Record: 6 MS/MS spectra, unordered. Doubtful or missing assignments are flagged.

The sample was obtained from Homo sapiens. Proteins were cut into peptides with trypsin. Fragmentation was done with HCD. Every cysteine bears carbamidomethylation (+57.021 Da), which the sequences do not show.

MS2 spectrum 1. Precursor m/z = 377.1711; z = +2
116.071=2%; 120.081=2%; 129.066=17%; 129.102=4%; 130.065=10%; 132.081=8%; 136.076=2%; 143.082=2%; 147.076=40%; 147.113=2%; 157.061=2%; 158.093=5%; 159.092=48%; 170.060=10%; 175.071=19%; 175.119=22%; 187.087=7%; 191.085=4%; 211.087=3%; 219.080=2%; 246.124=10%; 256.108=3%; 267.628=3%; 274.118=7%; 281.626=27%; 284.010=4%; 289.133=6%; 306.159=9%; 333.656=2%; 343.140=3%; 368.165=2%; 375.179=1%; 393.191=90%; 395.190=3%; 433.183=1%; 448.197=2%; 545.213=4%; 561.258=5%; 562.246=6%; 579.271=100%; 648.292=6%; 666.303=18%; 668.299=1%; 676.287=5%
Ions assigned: 175.119 -> y1+, 306.159 -> y2+, 393.191 -> y3+, 579.271 -> y4+, 666.303 -> y5+, 333.656 -> y5++, 175.071 -> b2+, 158.093 -> y1-NH3+, 289.133 -> y2-NH3+, 375.179 -> y3-H2O+, 561.258 -> y4-H2O+, 562.246 -> y4-NH3+, 281.626 -> y4-NH3++, 648.292 -> y5-H2O+, 157.061 -> b2-H2O+, 343.140 -> b3-H2O+, 147.076 -> a2+, 368.165 -> parent-H2O++, 191.085 -> int(SM-CO), 219.080 -> int(SM), 246.124 -> int(SW-CO), 256.108 -> int(SW-H2O), 274.118 -> int(SW), 159.092 -> immonium W
Peptide matches:
1. SSWSMR	99%
Formula: C31H48N10O10S | Error: +0.1 ppm | From protein: Complement factor I (CFI, P05156) | Organism: Homo sapiens | Precursor neutral mass: 752.328 Da

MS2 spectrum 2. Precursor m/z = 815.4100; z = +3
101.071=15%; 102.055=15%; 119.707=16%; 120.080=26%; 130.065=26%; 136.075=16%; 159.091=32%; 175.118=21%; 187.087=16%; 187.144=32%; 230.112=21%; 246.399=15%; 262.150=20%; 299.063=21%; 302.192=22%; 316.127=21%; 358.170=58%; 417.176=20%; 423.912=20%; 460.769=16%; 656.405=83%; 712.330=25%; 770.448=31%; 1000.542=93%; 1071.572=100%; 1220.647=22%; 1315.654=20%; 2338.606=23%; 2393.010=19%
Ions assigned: 175.118 -> y1+, 262.150 -> y2+, 656.405 -> y6+, 770.448 -> y7+, 1000.542 -> y9+, 1071.572 -> y10+, 316.127 -> b2+, 417.176 -> b3+, 712.330 -> b6-H2O+, 230.112 -> int(TQ), 358.170 -> int(TQQ), 101.071 -> immonium Q, 102.055 -> immonium E, 159.091 -> immonium W
Peptide matches:
1. WETIEAWTQQVATENPALISR via the M+1 peak	85%
Formula: C109H167N29O35 | From protein: Carboxypeptidase B (CPB1, P15086) | Organism: Homo sapiens | Precursor neutral mass: 2443.208 Da (M+1 peak)

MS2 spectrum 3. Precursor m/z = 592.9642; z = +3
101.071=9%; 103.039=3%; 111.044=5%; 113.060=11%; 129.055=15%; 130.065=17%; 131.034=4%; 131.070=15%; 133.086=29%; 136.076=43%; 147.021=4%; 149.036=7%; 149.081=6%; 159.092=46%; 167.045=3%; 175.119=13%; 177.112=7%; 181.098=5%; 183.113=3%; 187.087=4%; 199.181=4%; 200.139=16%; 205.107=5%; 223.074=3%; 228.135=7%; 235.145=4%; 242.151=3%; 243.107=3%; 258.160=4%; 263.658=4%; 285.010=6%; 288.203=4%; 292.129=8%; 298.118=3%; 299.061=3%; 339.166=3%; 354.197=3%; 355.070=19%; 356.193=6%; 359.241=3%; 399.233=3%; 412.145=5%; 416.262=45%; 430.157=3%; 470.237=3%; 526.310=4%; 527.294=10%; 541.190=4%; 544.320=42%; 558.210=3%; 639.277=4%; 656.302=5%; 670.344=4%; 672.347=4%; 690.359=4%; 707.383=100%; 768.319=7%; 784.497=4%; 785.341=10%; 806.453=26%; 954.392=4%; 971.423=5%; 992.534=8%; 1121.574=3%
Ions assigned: 175.119 -> y1+, 288.203 -> y2+, 359.241 -> y3+, 416.262 -> y4+, 544.320 -> y5+, 707.383 -> y6+, 354.197 -> y6++, 806.453 -> y7+, 992.534 -> y8+, 1121.574 -> y9+, 228.135 -> b2+, 356.193 -> b3+, 470.237 -> b4+, 656.302 -> b6+, 785.341 -> b7+, 971.423 -> b8+, 399.233 -> y4-NH3+, 527.294 -> y5-NH3+, 690.359 -> y6-NH3+, 339.166 -> b3-NH3+, 639.277 -> b6-NH3+, 768.319 -> b7-NH3+, 954.392 -> b8-NH3+, 200.139 -> a2+, 242.151 -> int(LQ), 243.107 -> int(QN), 292.129 -> int(YQ), 430.157 -> int(NN(deam)AE), 101.071 -> immonium Q, 136.076 -> immonium Y, 159.092 -> immonium W
Peptide matches:
1. NLQNN(deam)AEWVYQGAIR	80%
2. NLQN(deam)NAEWVYQGAIR	10%
Too few site-determining ions to place the modification firmly.
From protein: Apolipoprotein B-100 (APOB, P04114) | Organism: Homo sapiens | Precursor neutral mass: 1775.871 Da

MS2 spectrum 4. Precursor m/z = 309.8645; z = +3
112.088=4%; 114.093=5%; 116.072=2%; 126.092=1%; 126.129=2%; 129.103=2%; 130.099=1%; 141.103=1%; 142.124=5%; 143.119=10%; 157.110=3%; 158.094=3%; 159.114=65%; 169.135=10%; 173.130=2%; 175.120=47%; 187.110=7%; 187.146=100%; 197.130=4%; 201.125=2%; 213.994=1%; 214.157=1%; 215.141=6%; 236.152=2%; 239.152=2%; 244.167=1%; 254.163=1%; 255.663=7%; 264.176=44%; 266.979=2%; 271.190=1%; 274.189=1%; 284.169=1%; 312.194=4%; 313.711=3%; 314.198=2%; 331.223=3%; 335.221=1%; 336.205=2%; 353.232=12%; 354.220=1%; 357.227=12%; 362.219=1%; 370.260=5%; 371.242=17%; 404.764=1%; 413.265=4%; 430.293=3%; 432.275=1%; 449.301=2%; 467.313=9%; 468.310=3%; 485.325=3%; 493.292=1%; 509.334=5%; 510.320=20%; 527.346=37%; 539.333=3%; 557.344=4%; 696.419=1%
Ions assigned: 175.120 -> y1+, 331.223 -> y2+, 430.293 -> y3+, 527.346 -> y4+, 264.176 -> y4++, 313.711 -> y5++, 357.227 -> y6++, 215.141 -> b2+, 157.110 -> y1-H2O+, 158.094 -> y1-NH3+, 314.198 -> y2-NH3+, 413.265 -> y3-NH3+, 509.334 -> y4-H2O+, 510.320 -> y4-NH3+, 255.663 -> y4-NH3++, 696.419 -> y6-NH3+, 404.764 -> y7-H2O++, 197.130 -> b2-H2O+, 187.146 -> a2+, 159.114 -> int(SV-CO), 173.130 -> int(LS-CO), 187.110 -> int(SV), 201.125 -> int(LS), 353.232 -> int(PVR), 112.088 -> immonium R-NH3
Peptide matches:
1. TLSVPVRR	99%
Formula: C40H74N14O11 | Error: +5.9 ppm | From protein: Serine protease 33 (PRSS33, Q8NF86) | Organism: Homo sapiens | Precursor neutral mass: 926.572 Da

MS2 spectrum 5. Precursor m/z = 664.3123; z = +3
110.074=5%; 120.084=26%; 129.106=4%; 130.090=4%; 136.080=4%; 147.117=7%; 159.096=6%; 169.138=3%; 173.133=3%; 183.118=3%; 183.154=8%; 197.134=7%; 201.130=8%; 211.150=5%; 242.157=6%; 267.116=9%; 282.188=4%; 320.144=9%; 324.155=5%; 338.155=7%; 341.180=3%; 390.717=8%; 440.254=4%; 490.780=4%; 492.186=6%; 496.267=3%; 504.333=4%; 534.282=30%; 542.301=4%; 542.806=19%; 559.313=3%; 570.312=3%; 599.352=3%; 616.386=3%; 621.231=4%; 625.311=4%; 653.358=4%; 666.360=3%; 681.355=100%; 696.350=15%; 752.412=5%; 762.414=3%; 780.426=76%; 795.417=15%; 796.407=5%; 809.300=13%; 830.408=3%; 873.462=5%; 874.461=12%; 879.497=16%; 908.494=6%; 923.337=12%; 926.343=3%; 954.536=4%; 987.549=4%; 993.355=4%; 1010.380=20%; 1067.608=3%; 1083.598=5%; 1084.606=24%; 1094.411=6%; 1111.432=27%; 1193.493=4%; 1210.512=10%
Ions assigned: 534.282 -> b10++, 1193.493 -> y10-H2O+
Peptide matches:
1. HEAPVFVVTSNGMEWCK	60%
Precursor neutral mass: 1989.915 Da

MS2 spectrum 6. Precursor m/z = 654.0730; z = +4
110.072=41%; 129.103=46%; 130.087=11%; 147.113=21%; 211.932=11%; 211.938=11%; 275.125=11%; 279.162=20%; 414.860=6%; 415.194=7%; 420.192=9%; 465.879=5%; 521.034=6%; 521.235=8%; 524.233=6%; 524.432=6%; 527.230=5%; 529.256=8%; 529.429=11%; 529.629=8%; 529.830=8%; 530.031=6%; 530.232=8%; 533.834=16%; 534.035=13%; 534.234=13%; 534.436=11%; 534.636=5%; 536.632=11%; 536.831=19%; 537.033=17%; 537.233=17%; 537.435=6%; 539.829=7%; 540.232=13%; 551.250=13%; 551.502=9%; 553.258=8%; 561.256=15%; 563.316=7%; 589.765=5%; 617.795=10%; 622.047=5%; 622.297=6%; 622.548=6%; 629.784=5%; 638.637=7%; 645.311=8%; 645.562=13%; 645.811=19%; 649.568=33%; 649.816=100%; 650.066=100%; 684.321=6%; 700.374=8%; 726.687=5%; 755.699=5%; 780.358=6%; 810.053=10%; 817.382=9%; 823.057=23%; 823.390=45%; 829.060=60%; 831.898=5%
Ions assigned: 147.113 -> y1+, 563.316 -> y5+, 700.374 -> y6+, 726.687 -> y18+++, 755.699 -> y19+++, 810.053 -> y20+++, 829.060 -> y21+++, 622.047 -> y21++++, 831.898 -> b14++, 638.637 -> b16+++, 684.321 -> b17+++, 780.358 -> b20+++, 823.057 -> b21+++, 129.103 -> y1-H2O+, 130.087 -> y1-NH3+, 823.390 -> b14-NH3++, 649.568 -> parent-H2O++++, 649.816 -> parent-NH3++++, 275.125 -> int(HH), 415.194 -> int(REE), 110.072 -> immonium H, 622.297 -> y21++++ 13C, 622.548 -> y21++++ 13C2, 650.066 -> parent-NH3++++ 13C
Peptide matches:
1. KGYSPTHREEEYGKNHHNSSKK	90%
Formula: C111H169N37O37 | Error: +5.7 ppm | From protein: Filaggrin (FLG, P20930) | Organism: Homo sapiens | Precursor neutral mass: 2612.263 Da